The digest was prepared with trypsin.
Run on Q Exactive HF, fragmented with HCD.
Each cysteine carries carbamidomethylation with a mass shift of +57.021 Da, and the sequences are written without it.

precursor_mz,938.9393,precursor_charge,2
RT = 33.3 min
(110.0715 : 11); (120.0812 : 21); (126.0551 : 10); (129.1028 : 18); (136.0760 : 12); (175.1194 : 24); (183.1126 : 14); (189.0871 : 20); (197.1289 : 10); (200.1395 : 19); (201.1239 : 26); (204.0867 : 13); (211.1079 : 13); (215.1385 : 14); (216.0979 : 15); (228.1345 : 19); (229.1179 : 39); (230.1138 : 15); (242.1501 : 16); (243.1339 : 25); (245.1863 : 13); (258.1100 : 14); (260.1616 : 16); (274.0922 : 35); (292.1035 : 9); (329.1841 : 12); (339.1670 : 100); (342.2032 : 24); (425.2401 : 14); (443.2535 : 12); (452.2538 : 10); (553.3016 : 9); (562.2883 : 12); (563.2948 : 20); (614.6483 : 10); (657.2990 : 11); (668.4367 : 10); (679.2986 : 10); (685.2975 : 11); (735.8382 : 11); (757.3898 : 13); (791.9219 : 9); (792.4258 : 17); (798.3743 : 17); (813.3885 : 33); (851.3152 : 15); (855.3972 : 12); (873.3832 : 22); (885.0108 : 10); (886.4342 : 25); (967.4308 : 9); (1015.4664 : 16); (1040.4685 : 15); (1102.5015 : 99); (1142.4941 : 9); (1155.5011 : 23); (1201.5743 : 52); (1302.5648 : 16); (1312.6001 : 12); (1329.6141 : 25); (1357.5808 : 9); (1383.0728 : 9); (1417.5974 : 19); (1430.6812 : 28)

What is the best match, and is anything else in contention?
STSGNTHLGGQDFDTNLL 0.99

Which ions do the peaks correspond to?
245.1863 is y2 +LL; 1430.6812 is y13; 189.0871 is b2 +ST; 685.2975 is b7; 798.3743 is b8 +L; 855.3972 is b9 +G; 1040.4685 is b11 +GQ; 1155.5011 is b12 +D; 1302.5648 is b13 +F; 1417.5974 is b14 +D; 873.3832 is b17(2+) +TNL; 342.2032 is y3-17; 443.2535 is y4-17; 1312.6001 is y12-17; 258.1100 is b3-18; 657.2990 is a7; 228.1345 is internal LGG; 329.1841 is internal TNL; 110.0715 is H immonium; 120.0812 is F immonium

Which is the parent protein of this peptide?
Ribosome-associated molecular chaperone SSB2 (SSB2, P40150), residues 224 to 241 (shared; other genes: 1).

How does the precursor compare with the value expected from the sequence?
By calculation the m/z is 938.9372, which means an error of +2.2 ppm.

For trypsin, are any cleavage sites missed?
It has none.